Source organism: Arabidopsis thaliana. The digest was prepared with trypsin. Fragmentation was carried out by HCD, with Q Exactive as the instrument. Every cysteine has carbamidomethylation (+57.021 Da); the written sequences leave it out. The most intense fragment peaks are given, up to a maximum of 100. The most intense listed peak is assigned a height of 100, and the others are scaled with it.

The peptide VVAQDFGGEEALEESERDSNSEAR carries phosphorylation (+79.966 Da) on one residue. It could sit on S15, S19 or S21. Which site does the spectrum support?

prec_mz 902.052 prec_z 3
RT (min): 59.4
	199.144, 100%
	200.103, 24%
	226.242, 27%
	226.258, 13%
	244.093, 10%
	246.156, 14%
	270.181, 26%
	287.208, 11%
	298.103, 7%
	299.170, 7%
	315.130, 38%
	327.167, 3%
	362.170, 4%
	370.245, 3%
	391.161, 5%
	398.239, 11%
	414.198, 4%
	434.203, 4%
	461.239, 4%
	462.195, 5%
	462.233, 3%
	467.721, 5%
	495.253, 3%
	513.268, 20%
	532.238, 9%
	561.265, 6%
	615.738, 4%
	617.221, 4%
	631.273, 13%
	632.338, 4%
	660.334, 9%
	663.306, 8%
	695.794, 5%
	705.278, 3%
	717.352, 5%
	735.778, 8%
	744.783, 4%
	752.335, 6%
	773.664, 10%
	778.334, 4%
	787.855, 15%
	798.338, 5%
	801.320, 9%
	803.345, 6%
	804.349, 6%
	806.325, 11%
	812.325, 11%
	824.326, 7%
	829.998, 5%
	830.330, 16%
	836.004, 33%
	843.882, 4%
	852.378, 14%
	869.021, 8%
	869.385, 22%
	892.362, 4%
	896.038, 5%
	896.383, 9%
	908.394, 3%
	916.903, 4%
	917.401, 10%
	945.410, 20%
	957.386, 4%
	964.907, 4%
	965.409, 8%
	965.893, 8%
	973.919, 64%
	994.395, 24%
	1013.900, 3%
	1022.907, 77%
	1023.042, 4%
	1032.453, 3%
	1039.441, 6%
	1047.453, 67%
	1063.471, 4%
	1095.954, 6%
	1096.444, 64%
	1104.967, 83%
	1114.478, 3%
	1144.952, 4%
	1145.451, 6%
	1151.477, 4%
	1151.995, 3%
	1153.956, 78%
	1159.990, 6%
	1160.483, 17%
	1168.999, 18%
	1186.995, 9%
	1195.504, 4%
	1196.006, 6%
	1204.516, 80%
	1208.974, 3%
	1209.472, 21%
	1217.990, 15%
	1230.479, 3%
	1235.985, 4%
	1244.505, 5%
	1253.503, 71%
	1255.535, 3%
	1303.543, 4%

Position of the modification: S15. Written out: VVAQDFGGEEALEES(ph)ERDSNSEAR. The modification must be on S15, not on S19, to fit y8(2+) at 467.721, y9(2+) at 532.238 and y6 at 663.306. Modification at S15 explains y8(2+) at 467.721, y9(2+) at 532.238 and y6 at 663.306; modification at S21 does not.

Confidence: very high, 99%
Peak assignments:
ion	m/z
b2	199.144
int AQ	200.103
int QD	244.093
y2	246.156
b3	270.181
int VAQ	299.170
int AQD	315.130
a4	370.245
int QDF	391.161
b4	398.239
int VAQD	414.198
int AQDF	462.195
y4	462.233
y8(2+)	467.721
b5-H2O	495.253
b5	513.268
y9(2+)	532.238
y10(2+)	615.738
y11-H3PO4(2+)	631.273
a6	632.338
b6	660.334
y6	663.306
y12-H3PO4(2+)	695.794
b7	717.352
y12-H2O(2+)	735.778
y12(2+)	744.783
y13-H3PO4(2+)	752.335
y7	778.334
y14-H3PO4(2+)	787.855
y13(2+)	801.320
y21(3+)	812.325
y22(3+)	836.004
y15-H3PO4(2+)	852.378
p-H3PO4(3+)	869.385
y15-H2O(2+)	892.362
p-H2O(3+)	896.038
p-NH3(3+)	896.383
y16-H3PO4(2+)	916.903
y8-NH3	917.401
y17-H3PO4(2+)	945.410
y16(2+)	965.893
y18-H3PO4(2+)	973.919
y17(2+)	994.395
y18-H2O(2+)	1013.900
y18(2+)	1022.907
b10	1032.453
y19-H3PO4(2+)	1047.453
y9	1063.471
y19(2+)	1096.444
y20-H3PO4(2+)	1104.967
y20-H2O(2+)	1144.952
y20-NH3(2+)	1145.451
y20(2+)	1153.956
y21-H3PO4(2+)	1168.999
y22-H3PO4(2+)	1204.516
y21-H2O(2+)	1208.974
y21-NH3(2+)	1209.472
y21(2+)	1217.990
y10	1230.479
y22-H2O(2+)	1244.505
y22(2+)	1253.503